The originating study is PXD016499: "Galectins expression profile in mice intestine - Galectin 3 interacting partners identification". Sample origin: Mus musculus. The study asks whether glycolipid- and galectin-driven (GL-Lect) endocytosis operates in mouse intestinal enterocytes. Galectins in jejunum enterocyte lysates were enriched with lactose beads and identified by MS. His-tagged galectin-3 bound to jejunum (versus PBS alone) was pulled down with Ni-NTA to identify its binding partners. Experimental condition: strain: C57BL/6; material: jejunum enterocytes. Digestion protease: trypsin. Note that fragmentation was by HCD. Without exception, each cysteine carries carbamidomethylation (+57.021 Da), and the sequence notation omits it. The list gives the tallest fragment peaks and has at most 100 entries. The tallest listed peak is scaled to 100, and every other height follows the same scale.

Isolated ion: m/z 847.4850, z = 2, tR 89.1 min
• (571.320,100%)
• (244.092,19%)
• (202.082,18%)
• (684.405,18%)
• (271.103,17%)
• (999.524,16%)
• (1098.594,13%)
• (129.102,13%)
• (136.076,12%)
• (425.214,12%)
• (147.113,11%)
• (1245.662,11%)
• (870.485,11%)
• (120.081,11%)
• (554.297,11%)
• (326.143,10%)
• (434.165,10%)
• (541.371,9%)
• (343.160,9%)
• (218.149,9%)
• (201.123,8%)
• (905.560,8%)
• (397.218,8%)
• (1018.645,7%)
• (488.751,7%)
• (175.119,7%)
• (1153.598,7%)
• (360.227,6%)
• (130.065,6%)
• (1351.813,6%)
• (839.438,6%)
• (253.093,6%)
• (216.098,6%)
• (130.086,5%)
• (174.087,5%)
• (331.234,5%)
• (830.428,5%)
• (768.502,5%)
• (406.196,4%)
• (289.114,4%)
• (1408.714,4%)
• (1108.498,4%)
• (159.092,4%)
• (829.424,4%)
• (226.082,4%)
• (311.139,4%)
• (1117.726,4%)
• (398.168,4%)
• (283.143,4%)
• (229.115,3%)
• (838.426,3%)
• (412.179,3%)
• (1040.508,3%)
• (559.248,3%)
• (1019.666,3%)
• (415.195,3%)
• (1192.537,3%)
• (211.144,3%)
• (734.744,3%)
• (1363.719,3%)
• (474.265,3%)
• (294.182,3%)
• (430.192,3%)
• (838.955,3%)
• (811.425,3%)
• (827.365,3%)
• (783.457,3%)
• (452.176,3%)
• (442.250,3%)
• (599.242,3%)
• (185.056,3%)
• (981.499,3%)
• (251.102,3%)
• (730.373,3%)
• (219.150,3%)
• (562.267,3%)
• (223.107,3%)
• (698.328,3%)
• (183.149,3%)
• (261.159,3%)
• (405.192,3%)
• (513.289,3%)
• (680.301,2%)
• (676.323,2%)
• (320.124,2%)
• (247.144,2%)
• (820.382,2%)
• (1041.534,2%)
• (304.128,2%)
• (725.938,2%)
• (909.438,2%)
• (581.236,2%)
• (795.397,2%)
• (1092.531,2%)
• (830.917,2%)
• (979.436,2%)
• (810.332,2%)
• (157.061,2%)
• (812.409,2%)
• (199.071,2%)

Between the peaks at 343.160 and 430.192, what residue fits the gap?
The separation is 87.032, consistent with serine (S) at residue mass 87.032.

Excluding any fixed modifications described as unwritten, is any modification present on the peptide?
No, none to report.

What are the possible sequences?
NEVSFVIHNLPIIAK
P(correct): 99%
Alternative assignments: none

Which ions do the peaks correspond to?
120.081 Imm-F; 129.102 y1-H2O; 130.086 y1-NH3; 147.113 y1; 201.123 y2-NH3; 216.098 a2; 218.149 y2; 226.082 b2-H2O; 244.092 b2; 331.234 y3; 343.160 b3; 360.227 internal FVI; 412.179 b4-H2O; 430.192 b4; 541.371 y5; 559.248 b5-H2O; 676.323 b6; 725.938 y13++; 768.502 y7; 905.560 y8; 909.438 b8-NH3; 1018.645 y9; 1040.508 b9; 1117.726 y10; 1153.598 b10; 1351.813 y12; 1363.719 b12

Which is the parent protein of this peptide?
Selenide, water dikinase 2 (Sephs2, P97364), residues 338 to 352.